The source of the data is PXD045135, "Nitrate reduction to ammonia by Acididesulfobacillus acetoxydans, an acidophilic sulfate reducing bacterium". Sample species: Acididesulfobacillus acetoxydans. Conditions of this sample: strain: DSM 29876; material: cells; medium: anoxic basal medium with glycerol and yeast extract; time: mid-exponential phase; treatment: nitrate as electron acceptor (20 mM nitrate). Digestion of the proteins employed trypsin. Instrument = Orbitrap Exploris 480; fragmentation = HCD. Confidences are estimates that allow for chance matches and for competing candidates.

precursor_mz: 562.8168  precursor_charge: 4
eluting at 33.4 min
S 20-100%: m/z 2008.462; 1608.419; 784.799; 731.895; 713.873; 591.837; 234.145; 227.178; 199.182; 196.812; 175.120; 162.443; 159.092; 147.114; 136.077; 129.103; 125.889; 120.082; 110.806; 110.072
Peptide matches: {"LLGTPLNLDEWALAHELKSK": 0.90}
PTMs: none
Elemental formula: C103H166N26O30
Theoretical neutral mass: 2247.2263 Da
Mass error: +5.2 ppm
Backbone bonds with an ion: 5 of 19
Protein match: Bifunctional ligase/repressor BirA (birA, A0A8S0VVP7)
Residues: 58-77
Species: Acididesulfobacillus acetoxydans
Neutral mass: 2247.238 Da
Fragment annotation: {"713.873": "y12(2+)", "199.182": "a2", "129.103": "y1-H2O", "147.114": "y1", "234.145": "y2", "227.178": "b2", "110.072": "immonium H", "159.092": "immonium W", "591.837": "y10(2+)"}